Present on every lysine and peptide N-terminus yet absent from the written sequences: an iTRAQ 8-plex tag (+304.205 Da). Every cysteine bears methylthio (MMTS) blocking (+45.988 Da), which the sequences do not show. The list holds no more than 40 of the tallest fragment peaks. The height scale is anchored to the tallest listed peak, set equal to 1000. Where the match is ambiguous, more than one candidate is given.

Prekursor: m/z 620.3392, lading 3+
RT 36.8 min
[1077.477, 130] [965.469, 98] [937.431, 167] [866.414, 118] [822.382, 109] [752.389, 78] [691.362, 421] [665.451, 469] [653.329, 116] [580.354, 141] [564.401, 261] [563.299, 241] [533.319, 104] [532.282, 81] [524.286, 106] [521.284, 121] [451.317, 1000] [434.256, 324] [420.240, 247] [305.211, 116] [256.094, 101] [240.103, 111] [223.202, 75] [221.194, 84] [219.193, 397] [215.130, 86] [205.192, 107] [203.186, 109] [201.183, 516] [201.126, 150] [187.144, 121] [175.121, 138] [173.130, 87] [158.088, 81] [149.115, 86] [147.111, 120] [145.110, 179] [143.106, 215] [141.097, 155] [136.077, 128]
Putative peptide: EEQMDGTVTLK
Confidence in the match: 0.99
Molecular formula: C65[13C]14H135N19[15N]2O27S
Mass error: -0.5 ppm
Explained intensity: 43%
Cleavages seen: 8 of 10
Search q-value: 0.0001
Protein: DNA damage-binding protein 1 (DDB1, Q16531)
Species: Homo sapiens
Fragment assignments:
tag ion 305.21
b1 434.26
y1 451.32
b2 563.30
y2 564.40
y3 665.45
b3 691.36
b4 822.38
b5 937.43
b7-H2O 1077.48

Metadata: Species sampled: Homo sapiens. Experimental condition: strain: Calu-3; material: cells. Protease for the digest: trypsin. Source instrument: TripleTOF 5600.